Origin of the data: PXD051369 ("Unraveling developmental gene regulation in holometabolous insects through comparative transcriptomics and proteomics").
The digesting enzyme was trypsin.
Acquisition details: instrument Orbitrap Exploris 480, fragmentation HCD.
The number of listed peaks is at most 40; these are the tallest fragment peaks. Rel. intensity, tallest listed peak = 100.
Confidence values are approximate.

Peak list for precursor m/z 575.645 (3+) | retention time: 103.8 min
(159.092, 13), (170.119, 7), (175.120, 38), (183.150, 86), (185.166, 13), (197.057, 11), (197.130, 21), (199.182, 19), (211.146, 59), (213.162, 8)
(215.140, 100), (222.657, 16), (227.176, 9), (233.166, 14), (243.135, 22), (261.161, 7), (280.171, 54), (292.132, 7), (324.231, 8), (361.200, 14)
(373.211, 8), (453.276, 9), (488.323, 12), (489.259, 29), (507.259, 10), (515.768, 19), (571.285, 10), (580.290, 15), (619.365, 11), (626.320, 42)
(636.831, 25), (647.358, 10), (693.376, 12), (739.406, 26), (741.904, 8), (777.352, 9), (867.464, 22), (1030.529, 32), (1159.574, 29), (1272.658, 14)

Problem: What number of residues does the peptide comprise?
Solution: Length: 13 residues.

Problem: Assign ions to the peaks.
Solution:
y1	175.120
y2	361.200
y3	489.259
y4	626.320
y5	739.406
y6	867.464
y7	1030.529
y7++	515.768
y8	1159.574
y8++	580.290
y9	1272.658
y9++	636.831
y10++	693.376
y11++	741.904
b2	243.135
b4	453.276
y7-NH3++	507.259
y8-H2O++	571.285
a2	215.140
internal IP-CO	183.150
internal LI-CO	199.182
internal IP	211.146
internal LI	227.176
internal YQ	292.132
internal IPL	324.231
immonium W	159.092

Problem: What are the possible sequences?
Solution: {"EIPLIEYQLHQWR": 0.99}

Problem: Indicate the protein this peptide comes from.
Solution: Acyl-coenzyme A oxidase (A0A8R2R0K6), residues 341 to 353; number of other genes with the same peptide: 1.